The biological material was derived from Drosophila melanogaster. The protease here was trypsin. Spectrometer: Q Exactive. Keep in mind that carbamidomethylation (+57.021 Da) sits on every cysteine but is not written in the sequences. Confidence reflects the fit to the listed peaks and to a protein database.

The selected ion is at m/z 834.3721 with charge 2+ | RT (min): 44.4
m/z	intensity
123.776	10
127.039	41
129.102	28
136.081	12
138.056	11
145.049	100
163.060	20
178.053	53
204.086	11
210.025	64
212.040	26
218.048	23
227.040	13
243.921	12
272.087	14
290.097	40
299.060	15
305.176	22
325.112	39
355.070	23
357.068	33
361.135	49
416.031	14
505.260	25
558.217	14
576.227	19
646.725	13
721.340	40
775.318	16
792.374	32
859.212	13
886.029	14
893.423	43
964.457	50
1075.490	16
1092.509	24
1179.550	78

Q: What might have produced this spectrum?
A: SSDAQSQATASEAESKA, probability 99%

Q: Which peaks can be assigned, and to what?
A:
272.087 b3-H2O
290.097 b3
305.176 y3
361.135 b4
505.260 y5
558.217 b6-H2O
576.227 b6
721.340 y7
775.318 b8
792.374 y8
893.423 y9
964.457 y10
1075.490 y11-NH3
1092.509 y11
1179.550 y12

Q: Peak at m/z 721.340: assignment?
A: At m/z 721.340 the ion is y7, which denotes the last 7 residues (SEAESKA), charge 1+.

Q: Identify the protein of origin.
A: Opsin Rh1 (ninaE, P06002), residues 357 to 373.